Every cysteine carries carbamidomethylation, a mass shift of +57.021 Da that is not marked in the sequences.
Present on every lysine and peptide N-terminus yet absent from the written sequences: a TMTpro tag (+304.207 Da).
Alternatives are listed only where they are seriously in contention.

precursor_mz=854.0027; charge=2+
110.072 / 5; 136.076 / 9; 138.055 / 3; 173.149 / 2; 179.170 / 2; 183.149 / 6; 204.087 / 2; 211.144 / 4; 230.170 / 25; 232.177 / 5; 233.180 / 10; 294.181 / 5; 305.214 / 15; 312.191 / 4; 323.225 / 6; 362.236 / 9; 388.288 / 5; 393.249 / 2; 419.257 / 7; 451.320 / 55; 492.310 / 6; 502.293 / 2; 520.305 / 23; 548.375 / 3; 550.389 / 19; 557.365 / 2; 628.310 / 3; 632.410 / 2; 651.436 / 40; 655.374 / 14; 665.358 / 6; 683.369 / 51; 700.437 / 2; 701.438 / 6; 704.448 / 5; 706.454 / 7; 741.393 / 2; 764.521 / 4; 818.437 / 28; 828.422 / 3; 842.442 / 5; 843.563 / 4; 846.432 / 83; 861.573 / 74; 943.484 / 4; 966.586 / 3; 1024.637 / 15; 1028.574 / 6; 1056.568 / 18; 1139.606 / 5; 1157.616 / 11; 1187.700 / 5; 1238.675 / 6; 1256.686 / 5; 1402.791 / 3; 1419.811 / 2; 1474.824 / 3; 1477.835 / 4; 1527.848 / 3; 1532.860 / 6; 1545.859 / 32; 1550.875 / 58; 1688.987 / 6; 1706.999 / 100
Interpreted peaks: 1706.999 p, 846.432 b5, 861.573 y5, 451.320 y1, 683.369 b4, 651.436 y3, 818.437 a5, 520.305 b3, 550.389 y2, 1056.568 b7, 1024.637 y6, 305.214 intact tag, 655.374 a4, 1157.616 b8, 362.236 b1, 136.076 imm. Y, 419.257 b2, 1238.675 b9-H2O, 183.149 internal PI-CO, 492.310 a3, 665.358 b4-H2O, 1028.574 a7, 294.181 internal PIT-H2O, 1139.606 b8-H2O, 1187.700 y7, 1256.686 b9, 312.191 internal PIT, 943.484 b6, 843.563 y5-H2O, 764.521 y4, 211.144 internal PI, 828.422 b5-H2O, 502.293 b3-H2O
ID: GGTYYPITVK
Chance of being right: 0.99
Other possibilities: nothing close
Modified residues: only the fixed ones | Formula: C68[13C]14H129N13[15N]4O21 | Theoretical neutral mass: 1705.9900 Da | Error: +0.5 ppm | Share of listed intensity explained: 74% | Bond coverage: 9 of 9 | Source protein: Methylcrotonoyl-CoA carboxylase beta chain, mitochondrial (MCCC2, A0A9F5IXV2) | Order taken from the database: none

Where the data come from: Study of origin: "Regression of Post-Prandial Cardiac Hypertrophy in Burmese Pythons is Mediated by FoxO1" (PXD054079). Source species: Python bivittatus. Sample conditions: material: heart ventricle tissue; mixed: pooled feeding timepoints (TMT multiplex). Protein cleavage by trypsin. Instrument used: Q Exactive HF-X. Fragment peaks have been charge-reduced to 1+ wherever their charge could be determined.